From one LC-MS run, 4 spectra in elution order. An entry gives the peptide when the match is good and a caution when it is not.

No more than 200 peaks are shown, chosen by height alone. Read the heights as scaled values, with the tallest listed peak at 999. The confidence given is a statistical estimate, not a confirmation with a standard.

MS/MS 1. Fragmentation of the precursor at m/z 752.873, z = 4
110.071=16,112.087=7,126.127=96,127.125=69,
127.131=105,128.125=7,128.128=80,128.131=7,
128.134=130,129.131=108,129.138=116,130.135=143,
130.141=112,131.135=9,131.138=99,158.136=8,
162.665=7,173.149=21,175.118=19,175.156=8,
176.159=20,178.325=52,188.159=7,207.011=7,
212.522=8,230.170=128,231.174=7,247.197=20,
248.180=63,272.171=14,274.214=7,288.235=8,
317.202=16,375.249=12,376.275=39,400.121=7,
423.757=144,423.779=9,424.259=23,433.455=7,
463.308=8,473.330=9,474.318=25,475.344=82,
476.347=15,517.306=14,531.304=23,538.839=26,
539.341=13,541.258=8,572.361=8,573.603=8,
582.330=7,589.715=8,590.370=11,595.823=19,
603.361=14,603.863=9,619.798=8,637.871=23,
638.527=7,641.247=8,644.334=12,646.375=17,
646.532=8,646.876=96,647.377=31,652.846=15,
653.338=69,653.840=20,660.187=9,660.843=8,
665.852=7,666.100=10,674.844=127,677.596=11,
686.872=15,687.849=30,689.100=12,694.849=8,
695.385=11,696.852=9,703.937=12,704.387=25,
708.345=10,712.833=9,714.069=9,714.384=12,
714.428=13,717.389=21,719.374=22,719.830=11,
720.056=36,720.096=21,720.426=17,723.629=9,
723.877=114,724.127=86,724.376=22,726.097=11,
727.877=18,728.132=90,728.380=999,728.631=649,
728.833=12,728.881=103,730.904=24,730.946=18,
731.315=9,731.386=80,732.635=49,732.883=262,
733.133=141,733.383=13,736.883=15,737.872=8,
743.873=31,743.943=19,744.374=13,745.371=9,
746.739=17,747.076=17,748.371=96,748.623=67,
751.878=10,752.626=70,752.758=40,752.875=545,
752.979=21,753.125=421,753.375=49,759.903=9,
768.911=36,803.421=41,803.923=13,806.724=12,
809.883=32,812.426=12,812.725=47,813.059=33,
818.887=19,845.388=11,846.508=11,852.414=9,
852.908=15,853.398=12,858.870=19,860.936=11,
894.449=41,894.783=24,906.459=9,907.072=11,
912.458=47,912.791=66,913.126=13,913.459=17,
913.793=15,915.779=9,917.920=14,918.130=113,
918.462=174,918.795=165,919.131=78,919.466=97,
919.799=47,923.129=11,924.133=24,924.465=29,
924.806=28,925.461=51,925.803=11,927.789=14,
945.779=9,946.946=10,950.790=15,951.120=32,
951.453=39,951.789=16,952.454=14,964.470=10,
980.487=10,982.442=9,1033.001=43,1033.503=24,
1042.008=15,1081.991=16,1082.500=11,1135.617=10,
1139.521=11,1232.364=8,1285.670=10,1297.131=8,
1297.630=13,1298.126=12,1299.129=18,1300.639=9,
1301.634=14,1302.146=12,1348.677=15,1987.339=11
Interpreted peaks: reporter at 126.127, reporter at 127.125, reporter at 127.131, reporter at 128.125, reporter at 128.128, reporter at 128.131, reporter at 128.134, reporter at 129.131, reporter at 129.138, reporter at 130.135, reporter at 130.141, reporter at 131.135, reporter at 131.138, tag ion at 230.170, tag ion isotope at 231.174, b1 at 317.202, y1 at 376.275, b4^2+ at 423.757, b4^2+ isotope at 424.259, y4^2+ at 474.318, y2 at 475.344, y2 isotope at 476.347, b6^2+ at 531.304, y5^2+ at 538.839, y5^2+ isotope at 539.341, y3-H2O at 572.361, y3 at 590.370, b7^2+ at 595.823, y6^2+ at 603.361, y6^2+ isotope at 603.863, y7-H2O^2+ at 637.871, b8-H2O^2+ at 644.334, y7^2+ at 646.876, y7^2+ isotope at 647.377, b8^2+ at 653.338, b8^2+ isotope at 653.840, b9-H3PO4^2+ at 687.849, y8-H2O^2+ at 695.385, y8^2+ at 704.387, prec-H3PO4^4+ at 728.380, prec-H3PO4^4+ isotope at 728.631, prec-H3PO4^4+ 2nd isotope at 728.881, prec-H2O^4+ at 748.371, prec-NH3^4+ at 748.623, prec^4+ at 752.875, prec^4+ isotope at 753.125, prec^4+ 2nd isotope at 753.375, y9-H2O^2+ at 759.903, y9^2+ at 768.911, y10-H3PO4^2+ at 803.421, y10-H3PO4^2+ isotope at 803.923, b11-H3PO4^2+ at 809.883, b16^3+ at 845.388, b4 at 846.508, y10^2+ at 852.414, b12-H3PO4^2+ at 853.398, b11^2+ at 858.870, y11-H3PO4^2+ at 860.936, b13-H3PO4^2+ at 917.920, y12-H3PO4^2+ at 925.461, b14-H3PO4^2+ at 982.442, y14-H3PO4^2+ at 1033.001, y14-H3PO4^2+ isotope at 1033.503, y14^2+ at 1081.991, y14^2+ isotope at 1082.500
Sequence: (+229.16)-SGK(+229.16)N(+0.98)SQEDS(+79.97)EDSEEK(+229.16)DVK(+229.16)
Probability: 90%
Bond coverage: 14 of 17 | Source protein: Nuclear ubiquitous casein and cyclin-dependent kinase substrate 1 (Nucks1, Q80XU3)

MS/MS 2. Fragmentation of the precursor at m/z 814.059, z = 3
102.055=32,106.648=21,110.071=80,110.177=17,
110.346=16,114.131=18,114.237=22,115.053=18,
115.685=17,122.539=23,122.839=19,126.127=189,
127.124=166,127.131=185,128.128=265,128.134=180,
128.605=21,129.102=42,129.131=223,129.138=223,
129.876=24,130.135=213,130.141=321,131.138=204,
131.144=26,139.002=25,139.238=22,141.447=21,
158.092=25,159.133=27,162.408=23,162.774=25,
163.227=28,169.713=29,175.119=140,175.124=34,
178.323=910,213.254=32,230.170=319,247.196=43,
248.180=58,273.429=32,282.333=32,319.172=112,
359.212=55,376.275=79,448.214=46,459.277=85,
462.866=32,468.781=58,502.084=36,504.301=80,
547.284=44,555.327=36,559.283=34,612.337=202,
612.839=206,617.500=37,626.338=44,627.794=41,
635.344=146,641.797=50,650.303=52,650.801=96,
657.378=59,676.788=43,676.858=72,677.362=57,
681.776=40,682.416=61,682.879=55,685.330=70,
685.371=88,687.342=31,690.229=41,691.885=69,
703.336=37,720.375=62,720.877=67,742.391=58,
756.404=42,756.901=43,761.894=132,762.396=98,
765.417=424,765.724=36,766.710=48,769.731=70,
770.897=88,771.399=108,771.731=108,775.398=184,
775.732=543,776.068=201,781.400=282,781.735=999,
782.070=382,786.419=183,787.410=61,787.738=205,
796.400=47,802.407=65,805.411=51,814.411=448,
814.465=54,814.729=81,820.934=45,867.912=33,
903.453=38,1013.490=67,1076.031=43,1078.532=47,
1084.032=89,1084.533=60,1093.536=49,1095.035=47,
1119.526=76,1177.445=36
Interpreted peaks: imm(E) at 102.055, reporter at 126.127, reporter at 127.124, reporter at 127.131, reporter at 128.128, reporter at 128.134, reporter at 129.131, reporter at 129.138, reporter at 130.135, reporter at 130.141, reporter at 131.138, reporter at 131.144, y1-NH3 at 158.092, y1 at 175.119, tag ion at 230.170, y3 at 319.172, b1 at 359.212, y4 at 448.214, b4^2+ at 468.781, b5^2+ at 504.301, y5 at 547.284, b7^2+ at 612.337, b7^2+ isotope at 612.839, b8^2+ at 676.858, b8^2+ isotope at 677.362, y7-H3PO4 at 703.336, b9^2+ at 720.375, b9^2+ isotope at 720.877, b10-H2O^2+ at 761.894, b10-H2O^2+ isotope at 762.396, b10^2+ at 770.897, b10^2+ isotope at 771.399, prec-H3PO4^3+ at 781.400, y8-H3PO4 at 802.407, y9-H3PO4 at 903.453, y11-H3PO4 at 1119.526
Sequence: (+229.16)-EK(+229.16)GYATDESTVS(+79.97)SVQ(+0.98)GSR
Probability: 70%

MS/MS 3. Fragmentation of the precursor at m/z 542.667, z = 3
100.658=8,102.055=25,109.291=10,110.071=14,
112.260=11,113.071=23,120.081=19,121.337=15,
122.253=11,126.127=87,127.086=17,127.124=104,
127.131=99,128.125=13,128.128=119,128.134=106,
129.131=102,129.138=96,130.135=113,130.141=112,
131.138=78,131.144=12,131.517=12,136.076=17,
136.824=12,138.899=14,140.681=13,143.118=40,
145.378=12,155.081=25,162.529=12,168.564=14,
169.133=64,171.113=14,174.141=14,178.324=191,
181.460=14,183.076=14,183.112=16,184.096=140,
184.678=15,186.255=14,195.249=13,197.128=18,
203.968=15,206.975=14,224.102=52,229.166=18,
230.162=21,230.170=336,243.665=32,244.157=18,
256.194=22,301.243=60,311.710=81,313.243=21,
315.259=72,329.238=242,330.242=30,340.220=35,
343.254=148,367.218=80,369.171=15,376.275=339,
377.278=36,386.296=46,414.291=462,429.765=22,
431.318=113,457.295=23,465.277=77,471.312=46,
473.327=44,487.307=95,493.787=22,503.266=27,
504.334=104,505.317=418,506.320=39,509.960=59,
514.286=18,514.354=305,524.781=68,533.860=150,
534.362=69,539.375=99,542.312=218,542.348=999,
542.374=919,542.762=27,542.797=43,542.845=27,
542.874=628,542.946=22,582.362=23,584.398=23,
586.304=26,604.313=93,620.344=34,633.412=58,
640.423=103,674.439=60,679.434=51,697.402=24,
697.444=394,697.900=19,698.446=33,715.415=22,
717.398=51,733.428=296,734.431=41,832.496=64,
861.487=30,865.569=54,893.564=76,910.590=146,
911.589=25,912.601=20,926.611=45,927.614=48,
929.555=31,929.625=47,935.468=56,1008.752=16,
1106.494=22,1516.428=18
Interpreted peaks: imm(E) at 102.055, reporter at 126.127, reporter at 127.124, reporter at 127.131, reporter at 128.125, reporter at 128.128, reporter at 128.134, reporter at 129.131, reporter at 129.138, reporter at 130.135, reporter at 130.141, reporter at 131.138, reporter at 131.144, tag ion at 230.170, y2-H2O^2+ at 244.157, a1 at 301.243, b1 at 329.238, b1 isotope at 330.242, y3^2+ at 367.218, y1 at 376.275, y1 isotope at 377.278, y5^2+ at 465.277, y2-H2O at 487.307, y6^2+ at 493.787, y2 at 505.317, y2 isotope at 506.320, b3 at 539.375, b4 at 640.423, b5-H2O at 679.434, b5 at 697.444, b5 isotope at 698.446, y3-H2O at 715.415, y3 at 733.428, y3 isotope at 734.431, y4 at 832.496, a7 at 865.569, b7 at 893.564, y5 at 929.555
Sequence: (+229.16)-VPLTGPVK(+100.02)EK(+229.16)
Probability: 90%
Bond coverage: 8 of 9 | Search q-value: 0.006 | Source protein: Sarcoplasmic/endoplasmic reticulum calcium ATPase 1 (Atp2a1, Q8R429)

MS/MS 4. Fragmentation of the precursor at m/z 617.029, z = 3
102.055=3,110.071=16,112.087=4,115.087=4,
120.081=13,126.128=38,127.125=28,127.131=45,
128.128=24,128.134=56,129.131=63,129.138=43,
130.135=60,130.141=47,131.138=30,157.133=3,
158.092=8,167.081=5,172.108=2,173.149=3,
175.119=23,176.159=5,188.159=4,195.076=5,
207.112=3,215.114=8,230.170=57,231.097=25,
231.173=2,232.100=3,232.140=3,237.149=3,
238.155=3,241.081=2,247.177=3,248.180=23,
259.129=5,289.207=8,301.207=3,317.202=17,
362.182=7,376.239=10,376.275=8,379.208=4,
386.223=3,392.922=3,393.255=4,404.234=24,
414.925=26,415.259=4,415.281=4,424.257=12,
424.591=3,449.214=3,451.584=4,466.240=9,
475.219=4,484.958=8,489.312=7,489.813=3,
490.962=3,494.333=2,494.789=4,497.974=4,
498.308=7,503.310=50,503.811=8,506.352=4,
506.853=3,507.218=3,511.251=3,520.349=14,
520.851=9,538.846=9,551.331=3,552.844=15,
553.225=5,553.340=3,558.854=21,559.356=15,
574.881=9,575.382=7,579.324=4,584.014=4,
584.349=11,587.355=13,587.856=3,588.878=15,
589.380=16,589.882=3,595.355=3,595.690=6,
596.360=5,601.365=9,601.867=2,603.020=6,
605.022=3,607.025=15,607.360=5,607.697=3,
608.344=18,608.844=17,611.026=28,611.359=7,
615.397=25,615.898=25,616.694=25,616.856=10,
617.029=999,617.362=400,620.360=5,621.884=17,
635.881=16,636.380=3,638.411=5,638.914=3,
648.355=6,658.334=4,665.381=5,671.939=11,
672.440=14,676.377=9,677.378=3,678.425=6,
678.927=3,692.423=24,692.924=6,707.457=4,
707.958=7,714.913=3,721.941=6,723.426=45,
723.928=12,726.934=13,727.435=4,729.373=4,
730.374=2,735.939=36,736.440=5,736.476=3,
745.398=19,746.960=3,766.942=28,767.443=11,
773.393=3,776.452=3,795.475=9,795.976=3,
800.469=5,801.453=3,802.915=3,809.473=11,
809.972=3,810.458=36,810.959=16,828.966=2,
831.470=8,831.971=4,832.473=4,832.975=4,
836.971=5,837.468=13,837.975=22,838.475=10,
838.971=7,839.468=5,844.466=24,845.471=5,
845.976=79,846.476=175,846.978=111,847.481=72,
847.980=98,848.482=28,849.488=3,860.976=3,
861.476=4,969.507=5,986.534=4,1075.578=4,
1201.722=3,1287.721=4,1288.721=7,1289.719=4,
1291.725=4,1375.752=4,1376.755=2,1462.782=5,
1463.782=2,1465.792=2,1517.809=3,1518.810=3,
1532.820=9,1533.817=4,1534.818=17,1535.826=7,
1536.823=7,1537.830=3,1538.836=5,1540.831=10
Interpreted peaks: imm(R-NH3) at 112.087, imm(F) at 120.081, reporter at 126.128, reporter at 127.125, reporter at 127.131, reporter at 128.128, reporter at 128.134, reporter at 129.131, reporter at 129.138, reporter at 130.135, reporter at 130.141, reporter at 131.138, y1-NH3 at 158.092, y1 at 175.119, y2-NH3 at 215.114, tag ion at 230.170, tag ion isotope at 231.173, y2 at 232.140, a1 at 289.207, b1 at 317.202, y3-NH3 at 362.182, a2 at 376.239, y3 at 379.208, b2-H2O at 386.223, b2 at 404.234, y4-NH3 at 449.214, y4 at 466.240, b5^2+ at 503.310, b5^2+ isotope at 503.811, b6^2+ at 552.844, b6^2+ isotope at 553.340, y5 at 579.324, b7^2+ at 587.355, b7^2+ isotope at 587.856, y9^2+ at 601.365, y9^2+ isotope at 601.867, prec-H2O^3+ at 611.026, prec-H2O^3+ isotope at 611.359, prec^3+ at 617.029, prec^3+ isotope at 617.362, a4 at 620.360, b8^2+ at 635.881, b8^2+ isotope at 636.380, b4 at 648.355, y6 at 676.377, y6 isotope at 677.378, b9^2+ at 692.423, b9^2+ isotope at 692.924, y11-NH3^2+ at 714.913, y11^2+ at 723.426, y11^2+ isotope at 723.928, b10-H2O^2+ at 726.934, b10-H2O^2+ isotope at 727.435, b10^2+ at 735.939, b10^2+ isotope at 736.440, y7 at 745.398, y12^2+ at 766.942, y12^2+ isotope at 767.443, b11-H2O^2+ at 800.469, b11^2+ at 809.473, b11^2+ isotope at 809.972, y8 at 844.466, y8 isotope at 845.471, y9 at 1201.722
Sequence: (+229.16)-SSPFK(+229.16)VS(-18.01)PLSFGR
Probability: 90%
Bond coverage: 11 of 12 | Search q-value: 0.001 | Source protein: Caveolae-associated protein 2 (Cavin2, Q63918)

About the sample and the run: The material is from Mus musculus. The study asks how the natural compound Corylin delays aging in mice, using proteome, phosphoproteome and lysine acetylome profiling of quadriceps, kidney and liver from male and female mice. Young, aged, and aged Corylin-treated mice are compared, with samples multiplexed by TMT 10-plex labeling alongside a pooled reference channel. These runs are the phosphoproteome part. Sample details: strain: C57BL/6J; material: quadriceps muscle; extract: TiO2 phosphopeptide enrichment (acetyl-lysine flow-through); sex: female; mixed groups: young, aged, aged + Corylin, pooled reference. The digestion used trypsin. Instrument of acquisition: Orbitrap Fusion Lumos.